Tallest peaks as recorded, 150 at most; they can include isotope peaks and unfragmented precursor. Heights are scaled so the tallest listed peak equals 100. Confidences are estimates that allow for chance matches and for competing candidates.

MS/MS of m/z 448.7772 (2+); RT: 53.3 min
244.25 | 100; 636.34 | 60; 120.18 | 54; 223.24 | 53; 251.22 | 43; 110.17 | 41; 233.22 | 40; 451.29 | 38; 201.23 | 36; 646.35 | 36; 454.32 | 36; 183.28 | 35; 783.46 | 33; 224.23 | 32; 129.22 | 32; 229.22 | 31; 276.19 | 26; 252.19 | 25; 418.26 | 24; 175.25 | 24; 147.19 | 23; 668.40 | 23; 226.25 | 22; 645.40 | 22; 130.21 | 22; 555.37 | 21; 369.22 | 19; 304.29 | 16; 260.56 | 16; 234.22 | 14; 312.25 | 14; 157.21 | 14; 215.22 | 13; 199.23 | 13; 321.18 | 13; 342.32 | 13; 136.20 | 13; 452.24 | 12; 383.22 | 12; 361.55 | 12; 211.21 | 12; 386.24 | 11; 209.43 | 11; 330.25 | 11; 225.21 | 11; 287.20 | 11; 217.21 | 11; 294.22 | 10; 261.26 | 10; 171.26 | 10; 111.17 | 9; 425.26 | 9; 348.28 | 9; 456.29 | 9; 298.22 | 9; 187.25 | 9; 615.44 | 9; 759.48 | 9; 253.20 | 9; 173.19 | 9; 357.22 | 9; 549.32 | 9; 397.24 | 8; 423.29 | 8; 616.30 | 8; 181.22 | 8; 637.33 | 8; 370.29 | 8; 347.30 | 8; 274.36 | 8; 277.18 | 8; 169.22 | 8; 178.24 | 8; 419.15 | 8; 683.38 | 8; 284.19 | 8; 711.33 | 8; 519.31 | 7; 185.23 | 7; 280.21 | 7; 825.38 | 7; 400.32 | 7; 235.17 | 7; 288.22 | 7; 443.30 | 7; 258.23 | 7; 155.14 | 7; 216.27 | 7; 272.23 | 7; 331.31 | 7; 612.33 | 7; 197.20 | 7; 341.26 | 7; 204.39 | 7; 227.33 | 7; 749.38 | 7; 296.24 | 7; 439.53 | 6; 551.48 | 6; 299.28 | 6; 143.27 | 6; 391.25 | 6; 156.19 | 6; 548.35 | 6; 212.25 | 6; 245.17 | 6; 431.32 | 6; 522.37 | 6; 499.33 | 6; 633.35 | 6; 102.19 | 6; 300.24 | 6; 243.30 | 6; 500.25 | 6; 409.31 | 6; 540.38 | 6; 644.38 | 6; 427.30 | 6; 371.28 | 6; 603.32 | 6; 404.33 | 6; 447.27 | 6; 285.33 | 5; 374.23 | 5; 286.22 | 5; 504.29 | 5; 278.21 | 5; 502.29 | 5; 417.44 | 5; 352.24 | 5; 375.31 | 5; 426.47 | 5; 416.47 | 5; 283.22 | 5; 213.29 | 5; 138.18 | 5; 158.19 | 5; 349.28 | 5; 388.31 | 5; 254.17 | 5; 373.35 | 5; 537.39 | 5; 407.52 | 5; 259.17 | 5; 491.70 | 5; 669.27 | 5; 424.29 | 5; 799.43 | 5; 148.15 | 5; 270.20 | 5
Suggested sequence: LDITPIPK
Estimated confidence: 0.65
Alternative assignments: LDITPLPK - 0.35
Observed mass: 895.540 Da
Peaks accounted for for the leading candidate:
* 147.19 = y(1)
* 244.25 = y(2)
* 357.22 = y(3)
* 454.32 = y(4)
* 555.37 = y(5)
* 668.40 = y(6)
* 783.46 = y(7)
* 229.22 = b(2)
* 342.32 = b(3)
* 443.30 = b(4)
* 540.38 = b(5)
* 129.22 = y(1)-18
* 537.39 = y(5)-18
* 211.21 = b(2)-18
* 425.26 = b(4)-18
* 522.37 = b(5)-18
* 201.23 = a(2)
* 669.27 = y(6) isotope

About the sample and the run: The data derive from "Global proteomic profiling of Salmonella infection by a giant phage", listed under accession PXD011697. The analysed material came from Salmonella phage SPN3US. Conditions of this sample: material: cells; medium: M9CA medium with glucose. Proteolysis: trypsin. Instrument for these spectra: Orbitrap Fusion Lumos. Expect fragment mass errors of up to 0.5 m/z.